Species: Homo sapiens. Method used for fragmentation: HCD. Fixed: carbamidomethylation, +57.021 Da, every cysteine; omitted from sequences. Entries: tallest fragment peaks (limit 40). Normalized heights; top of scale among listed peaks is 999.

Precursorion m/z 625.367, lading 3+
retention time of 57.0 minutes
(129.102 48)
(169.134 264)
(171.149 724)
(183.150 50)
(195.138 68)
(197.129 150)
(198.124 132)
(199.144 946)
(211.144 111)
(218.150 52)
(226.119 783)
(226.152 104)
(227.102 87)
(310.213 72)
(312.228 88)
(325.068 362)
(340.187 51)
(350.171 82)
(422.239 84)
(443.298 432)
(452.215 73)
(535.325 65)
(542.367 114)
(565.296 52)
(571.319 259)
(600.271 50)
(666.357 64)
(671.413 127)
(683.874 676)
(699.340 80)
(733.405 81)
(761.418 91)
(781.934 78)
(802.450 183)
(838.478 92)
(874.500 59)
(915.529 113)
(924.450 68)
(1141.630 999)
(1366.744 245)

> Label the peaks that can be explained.
218.15 y2, 443.30 y4, 542.37 y5, 671.41 y6, 802.45 y7, 915.53 y8, 1141.63 y10, 571.32 y10(2+), 1366.74 y12, 683.87 y12(2+), 733.41 y13(2+), 781.93 y14(2+), 838.48 y15(2+), 199.14 b2, 312.23 b3, 129.10 y1-18, 171.15 a2, 169.13 internal-PV-28, 183.15 internal-LP-28, 197.13 internal-PV, 198.12 internal-PQ-28, 211.14 internal-LP, 226.12 internal-PQ, 227.10 internal-PE, 310.21 internal-VLP, 340.19 internal-PEI, 422.24 internal-PVPQ, 452.22 internal-PQPE, 565.30 internal-PQPEI, 600.27 internal-PEIME, 699.34 internal-PEIMEV

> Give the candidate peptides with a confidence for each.
VVLPVPQPEIMEVPKAK
Probability correct: 99%

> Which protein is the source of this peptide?
Beta-casein (CSN2, P05814), residues 89 to 105.

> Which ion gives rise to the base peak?
m/z 1141.630, ion y10, the last 10 residues (PEIMEVPKAK), charge 1+.